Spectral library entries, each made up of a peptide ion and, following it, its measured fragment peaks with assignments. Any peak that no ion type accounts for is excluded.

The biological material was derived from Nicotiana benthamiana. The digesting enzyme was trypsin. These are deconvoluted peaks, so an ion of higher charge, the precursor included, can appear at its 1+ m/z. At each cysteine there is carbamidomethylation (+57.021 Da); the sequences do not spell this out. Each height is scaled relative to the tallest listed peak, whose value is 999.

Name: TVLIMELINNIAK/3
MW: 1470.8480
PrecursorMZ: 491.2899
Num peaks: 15
102.055 256 Imm-E
104.053 198 Imm-M
129.102 187 y1-H2O
147.112 175 y1
173.128 645 a2
201.123 444 b2
218.150 184 y2
314.207 441 b3
342.177 280 internal INN
427.291 284 b4
559.319 999 y5
672.403 664 y6
687.373 180 b6
785.486 277 y7
1045.573 208 y9
Match probability: 99%